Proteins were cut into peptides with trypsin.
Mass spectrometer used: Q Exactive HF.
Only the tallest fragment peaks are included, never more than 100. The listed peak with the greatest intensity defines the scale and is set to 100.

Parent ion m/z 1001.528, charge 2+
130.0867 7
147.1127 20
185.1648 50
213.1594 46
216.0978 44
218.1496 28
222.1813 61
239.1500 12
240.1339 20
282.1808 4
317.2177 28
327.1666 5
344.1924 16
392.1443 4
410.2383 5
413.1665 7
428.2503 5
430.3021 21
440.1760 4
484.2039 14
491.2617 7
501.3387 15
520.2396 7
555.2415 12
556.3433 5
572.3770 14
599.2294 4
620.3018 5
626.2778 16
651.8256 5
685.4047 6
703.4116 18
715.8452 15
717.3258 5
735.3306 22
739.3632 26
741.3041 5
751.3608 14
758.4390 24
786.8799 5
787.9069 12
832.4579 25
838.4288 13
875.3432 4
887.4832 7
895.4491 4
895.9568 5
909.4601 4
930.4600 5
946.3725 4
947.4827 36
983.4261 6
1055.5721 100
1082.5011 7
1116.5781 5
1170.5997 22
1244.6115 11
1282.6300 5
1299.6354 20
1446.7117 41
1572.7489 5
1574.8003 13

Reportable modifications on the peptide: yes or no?
No reportable modification.

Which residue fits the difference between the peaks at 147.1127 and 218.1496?
The difference is 71.0369, which corresponds to alanine (A), residue mass 71.0371.

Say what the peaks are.
y1 = 147.1127, y2 = 218.1496, y3 = 317.2177, y4 = 430.3021, y5 = 501.3387, y6 = 572.3770, y8 = 758.4390, y9 = 887.4832, y11 = 1055.5721, y12 = 1170.5997, y13 = 1299.6354, y14 = 1446.7117, y15 = 1574.8003, y15 2+ = 787.9069, y17 2+ = 895.4491, b2 = 213.1594, b4 = 428.2503, b5 = 556.3433, b6 = 703.4116, b7 = 832.4579, b8 = 947.4827, b11 = 1244.6115, b13 2+ = 715.8452, b14 2+ = 751.3608, b15 = 1572.7489, b15 2+ = 786.8799, y1-NH3 = 130.0867, b3-H2O = 282.1808, b4-H2O = 410.2383, b6-H2O = 685.4047, b8-NH3 = 930.4600, a2 = 185.1648, internal SQ = 216.0978, internal SQK = 344.1924, internal FED = 392.1443, internal EDPA = 413.1665, internal PAEGE = 484.2039, internal SQKF = 491.2617, internal KFED = 520.2396, internal PAEGEA = 555.2415, y17 2+ isotope = 895.9568

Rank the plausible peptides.
LVSQKFEDPAEGEAALVAK (99%)

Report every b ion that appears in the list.
b2, b4, b5, b6, b7, b8, b11, b13, b14 and b15.

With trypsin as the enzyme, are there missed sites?
Yes: after K5 (1 in all).